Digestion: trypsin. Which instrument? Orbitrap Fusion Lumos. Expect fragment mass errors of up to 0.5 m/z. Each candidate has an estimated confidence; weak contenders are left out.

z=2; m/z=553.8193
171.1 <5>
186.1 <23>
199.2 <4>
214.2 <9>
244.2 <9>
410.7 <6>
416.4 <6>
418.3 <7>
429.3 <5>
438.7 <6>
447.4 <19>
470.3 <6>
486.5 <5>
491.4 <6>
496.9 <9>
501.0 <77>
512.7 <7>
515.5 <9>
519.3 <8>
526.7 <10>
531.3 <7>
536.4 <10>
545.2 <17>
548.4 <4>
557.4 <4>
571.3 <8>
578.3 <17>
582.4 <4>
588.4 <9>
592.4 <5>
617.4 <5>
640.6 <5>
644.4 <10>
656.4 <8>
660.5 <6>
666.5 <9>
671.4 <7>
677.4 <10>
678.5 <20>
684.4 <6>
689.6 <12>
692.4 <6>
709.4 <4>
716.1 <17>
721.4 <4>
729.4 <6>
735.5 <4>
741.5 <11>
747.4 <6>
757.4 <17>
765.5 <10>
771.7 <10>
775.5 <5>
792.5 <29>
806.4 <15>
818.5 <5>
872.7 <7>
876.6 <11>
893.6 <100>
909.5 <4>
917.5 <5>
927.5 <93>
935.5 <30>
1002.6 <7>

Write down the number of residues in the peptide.
Residues: 9.

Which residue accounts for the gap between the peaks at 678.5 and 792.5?
Subtraction gives 114.0, which matches the residue mass of asparagine (N) (114.0).

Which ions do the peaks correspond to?
y3 (416.4); y4 (515.5); y5 (678.5); y6 (792.5); y7 (893.6); y7^2 (447.4); y8^2 (496.9); b2 (214.2); b4 (429.3); b5 (592.4); y5-H2O (660.5); y6-NH3 (775.5); y7-NH3 (876.6); a2 (186.1); p-H2O^2 (545.2)

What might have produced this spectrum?
NVTNYVLRK [99%]

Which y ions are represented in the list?
y3, y4, y5, y6, y7 and y8.

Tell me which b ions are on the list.
b2, b4 and b5.

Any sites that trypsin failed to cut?
The enzyme failed to cut after R8, giving a count of 1.